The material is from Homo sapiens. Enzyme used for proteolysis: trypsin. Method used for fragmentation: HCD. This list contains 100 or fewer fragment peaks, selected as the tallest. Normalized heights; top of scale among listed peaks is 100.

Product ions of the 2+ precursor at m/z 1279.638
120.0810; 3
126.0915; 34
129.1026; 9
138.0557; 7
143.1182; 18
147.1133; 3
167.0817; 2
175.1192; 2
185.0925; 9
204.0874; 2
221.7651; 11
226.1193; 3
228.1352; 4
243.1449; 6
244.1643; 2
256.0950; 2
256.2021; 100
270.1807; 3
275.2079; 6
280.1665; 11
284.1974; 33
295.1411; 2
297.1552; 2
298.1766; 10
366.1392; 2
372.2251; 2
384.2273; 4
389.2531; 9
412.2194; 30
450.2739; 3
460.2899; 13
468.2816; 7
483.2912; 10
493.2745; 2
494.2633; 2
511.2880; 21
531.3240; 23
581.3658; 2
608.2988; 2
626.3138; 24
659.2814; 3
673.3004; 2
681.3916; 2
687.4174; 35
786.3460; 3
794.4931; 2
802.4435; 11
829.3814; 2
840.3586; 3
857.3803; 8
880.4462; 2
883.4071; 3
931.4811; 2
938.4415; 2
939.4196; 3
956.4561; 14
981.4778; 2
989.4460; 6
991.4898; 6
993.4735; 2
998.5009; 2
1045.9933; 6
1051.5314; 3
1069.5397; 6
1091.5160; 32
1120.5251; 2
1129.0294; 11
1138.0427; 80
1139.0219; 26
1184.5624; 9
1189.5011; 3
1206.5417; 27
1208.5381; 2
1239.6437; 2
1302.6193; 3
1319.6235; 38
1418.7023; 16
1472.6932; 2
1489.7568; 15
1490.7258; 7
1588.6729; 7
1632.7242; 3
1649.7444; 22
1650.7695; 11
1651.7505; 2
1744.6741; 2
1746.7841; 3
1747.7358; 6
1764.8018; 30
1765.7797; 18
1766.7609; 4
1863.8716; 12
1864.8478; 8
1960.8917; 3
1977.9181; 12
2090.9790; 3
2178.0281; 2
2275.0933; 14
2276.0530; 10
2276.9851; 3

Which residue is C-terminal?
Lysine [K].

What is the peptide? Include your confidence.
  (+42.01)-KIPSLNVDC(+57.02)AVLDC(+57.02)EDGVAANKK (confidence 0.98)

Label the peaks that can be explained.
129.10,y1-18
143.12,a1
147.11,y1
167.08,int PS-18
185.09,int PS
228.14,int LN
243.14,int NK
256.20,a2
275.21,y2
280.17,int IPS-18
284.20,b2
298.18,int IPS
372.23,y3-17
389.25,y3
412.22,int PSLN
450.27,b4-18
460.29,y4
468.28,b4
511.29,int PSLNV
531.32,y5
581.37,b5
626.31,int PSLNVD
687.42,y7
802.44,y8
931.48,y9
989.45,y18^2
1045.99,y19^2
1051.53,b9-18
1069.54,b9
1091.52,y10
1129.03,y21-18^2
1138.04,y21^2
1189.50,y11-17
1206.54,y11
1239.64,b11
1302.62,y12-17
1319.62,y12
1418.70,y13
1472.69,y14-17
1489.76,y14
1632.72,y15-17
1649.74,y15
1746.78,y16-18
1747.74,y16-17
1764.80,y16
1863.87,y17
1960.89,y18-17
1977.92,y18
2090.98,y19
2178.03,y20
2275.09,y21